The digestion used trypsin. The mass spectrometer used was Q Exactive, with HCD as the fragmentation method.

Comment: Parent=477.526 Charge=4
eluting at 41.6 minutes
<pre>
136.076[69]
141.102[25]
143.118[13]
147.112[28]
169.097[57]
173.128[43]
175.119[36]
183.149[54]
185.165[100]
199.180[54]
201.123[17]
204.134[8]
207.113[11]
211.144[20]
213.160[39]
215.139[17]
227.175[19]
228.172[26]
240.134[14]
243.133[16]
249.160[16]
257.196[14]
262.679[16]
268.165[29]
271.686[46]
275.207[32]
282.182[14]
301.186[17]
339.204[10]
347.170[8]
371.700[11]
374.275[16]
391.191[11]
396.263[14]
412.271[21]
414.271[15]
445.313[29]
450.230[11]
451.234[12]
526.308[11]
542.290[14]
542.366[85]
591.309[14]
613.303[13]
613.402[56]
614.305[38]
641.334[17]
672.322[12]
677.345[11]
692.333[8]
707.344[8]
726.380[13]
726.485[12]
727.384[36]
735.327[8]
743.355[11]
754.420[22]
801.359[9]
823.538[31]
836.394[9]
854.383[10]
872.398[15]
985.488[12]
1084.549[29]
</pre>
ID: VLEEKLGDEAPIAPAVKK (confidence 99%)
Modifications: none
Molecular formula: C86H147N21O27
Theoretical neutral mass: 1906.0775 Da
Observed mass: 1906.075 Da
Peak annotations: y1 at 147.112, a2 at 185.165, b2 at 213.160, internal APA at 240.134, y2-H2O at 257.196, internal PAV at 268.165, y5++ at 271.686, y2 at 275.207, internal API at 282.182, internal APAV at 339.204, y3 at 374.275, y8++ at 412.271, y4 at 445.313, y5 at 542.366, b11++ at 591.309, y6 at 613.402, y7 at 726.485, y8 at 823.538, b10 at 1084.549